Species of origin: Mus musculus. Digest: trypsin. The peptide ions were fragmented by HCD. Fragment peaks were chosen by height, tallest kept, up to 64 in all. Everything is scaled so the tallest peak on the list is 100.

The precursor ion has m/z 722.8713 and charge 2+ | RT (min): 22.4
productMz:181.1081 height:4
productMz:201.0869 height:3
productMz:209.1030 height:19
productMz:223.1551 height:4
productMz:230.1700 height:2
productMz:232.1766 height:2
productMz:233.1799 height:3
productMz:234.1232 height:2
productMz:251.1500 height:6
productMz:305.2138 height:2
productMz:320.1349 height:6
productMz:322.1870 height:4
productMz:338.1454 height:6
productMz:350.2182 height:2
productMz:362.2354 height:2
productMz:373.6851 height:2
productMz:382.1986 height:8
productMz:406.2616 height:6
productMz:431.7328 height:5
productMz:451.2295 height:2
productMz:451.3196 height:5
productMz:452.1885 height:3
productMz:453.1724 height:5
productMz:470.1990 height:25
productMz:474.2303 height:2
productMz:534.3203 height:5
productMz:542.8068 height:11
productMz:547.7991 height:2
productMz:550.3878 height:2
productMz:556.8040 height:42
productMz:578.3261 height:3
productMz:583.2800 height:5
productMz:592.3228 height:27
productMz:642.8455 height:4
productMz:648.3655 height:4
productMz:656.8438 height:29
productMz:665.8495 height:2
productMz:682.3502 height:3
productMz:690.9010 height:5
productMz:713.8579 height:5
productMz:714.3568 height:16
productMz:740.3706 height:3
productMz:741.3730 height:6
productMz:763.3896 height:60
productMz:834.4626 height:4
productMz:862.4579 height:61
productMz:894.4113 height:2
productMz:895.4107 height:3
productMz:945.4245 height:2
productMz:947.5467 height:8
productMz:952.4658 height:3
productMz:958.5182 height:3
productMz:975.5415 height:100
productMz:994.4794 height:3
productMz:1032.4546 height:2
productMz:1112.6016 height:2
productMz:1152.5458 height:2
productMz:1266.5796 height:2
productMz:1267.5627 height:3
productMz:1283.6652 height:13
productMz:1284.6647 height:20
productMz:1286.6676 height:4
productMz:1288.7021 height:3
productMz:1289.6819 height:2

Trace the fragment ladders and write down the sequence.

The 2+ precursor ion, m/z 722.8713, has neutral mass 1443.728 Da.

y-ion ladder, read starting at the C-terminus, from H2O plus a proton (19.018):
y? 470.1990: +451.1812 = residues left unassigned
y? 583.2800: +113.0810 = L/I
y? 682.3502: +99.0702 = V
Last y -> MH+ (whole peptide): 762.39 = residues left unassigned

From a start of one proton (1.007), the b ions read from the N-terminal end:
b1 406.2616: +405.2543 = T with the terminal +304.21
b2 534.3203: +128.0587 = Q
b3 648.3655: +114.0452 = N
b4 763.3896: +115.0241 = D
b5 862.4579: +99.0683 = V
b6 975.5415: +113.0836 = L/I
b7 1112.6016: +137.0601 = H
Between the last b ion and the whole peptide (MH+ - H2O): 314.12 = possibly Q + W

From these steps alone: [TMTpro]-TQNDVLH<gap 314.12>. Mass does not tell L from I, so L stands for either.

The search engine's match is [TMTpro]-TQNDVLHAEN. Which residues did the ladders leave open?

AEN accounts for the 314.12 gap (calc. 314.123).
Calculated mass 1443.728 Da; observed 1443.728 Da.

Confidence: near certain, 99%
Peak annotations: y4 at 470.1990; y5 at 583.2800; y6 at 682.3502; b1 at 406.2616; b2 at 534.3203; b3 at 648.3655; b4 at 763.3896; b5 at 862.4579; b6 at 975.5415; b7 at 1112.6016; b7++ at 556.8040; b8++ at 592.3228; b9++ at 656.8438; y4-H2O at 452.1885; y4-NH3 at 453.1724; b6-NH3 at 958.5182; b7-H2O++ at 547.7991; a5 at 834.4626; a6 at 947.5467; precursor-NH3++ at 714.3568; int HA-CO at 181.1081; int AE at 201.0869; int HA at 209.1030; int LH-CO at 223.1551; int LH at 251.1500; int HAE-H2O at 320.1349; int LHA at 322.1870; int HAE at 338.1454; int VLH at 350.2182; int LHAE at 451.2295; tag ion at 305.2138